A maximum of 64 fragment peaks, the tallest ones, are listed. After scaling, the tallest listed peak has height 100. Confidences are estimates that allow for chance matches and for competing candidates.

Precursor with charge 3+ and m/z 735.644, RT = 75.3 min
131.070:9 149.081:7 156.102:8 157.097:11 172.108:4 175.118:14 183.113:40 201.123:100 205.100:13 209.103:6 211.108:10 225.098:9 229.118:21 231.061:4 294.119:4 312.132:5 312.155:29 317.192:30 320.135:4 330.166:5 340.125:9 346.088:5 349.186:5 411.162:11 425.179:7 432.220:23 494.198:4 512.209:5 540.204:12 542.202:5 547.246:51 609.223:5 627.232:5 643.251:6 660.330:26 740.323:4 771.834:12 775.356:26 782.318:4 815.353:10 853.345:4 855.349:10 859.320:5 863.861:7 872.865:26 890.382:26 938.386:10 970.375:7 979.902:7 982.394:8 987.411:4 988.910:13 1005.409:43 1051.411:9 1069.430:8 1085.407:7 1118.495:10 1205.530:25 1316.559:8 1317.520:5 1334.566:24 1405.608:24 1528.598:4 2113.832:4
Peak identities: 201.123 [a2], 547.246 [y5], 1005.409 [y9], 317.192 [y3], 312.155 [b3-H2O], 872.865 [y16++], 775.356 [y7], 660.330 [y6], 890.382 [y8], 1205.530 [y11], 1405.608 [y13], 1334.566 [y12], 432.220 [y4], 229.118 [b2], 175.118 [y1], 988.910 [y18++], 771.834 [y14++], 411.162 [int. N[Deamidated]SHA], 938.386 [y17++], 211.108 [b2-H2O], 815.353 [y15++], 1118.495 [y10], 225.098 [int. SH], 340.125 [int. N[Deamidated]SH], 982.394 [b9-H2O], 1069.430 [b10-H2O], 1316.559 [y12-H2O], 425.179 [int. SHAE], 979.902 [y18-H2O++], 863.861 [y16-H2O++], 209.103 [int. HA], 346.088 [int. DDD], 330.166 [b3], 853.345 [b8-H2O], 231.061 [int. DD], 782.318 [b7-H2O]
Peptide call: EVTMN[Deamidated]SHAESLDDDLDDAAR - very strong
Monoisotopic mass: 2203.9175 Da
Share of listed intensity explained: 76%
Cleavages seen: 17 of 19
Order not shown by the fragments: E1-V2

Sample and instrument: The sample was obtained from Marchantia polymorpha. Digestion protease: trypsin. Peptides were fragmented with HCD and the spectra were recorded on Orbitrap Exploris 480.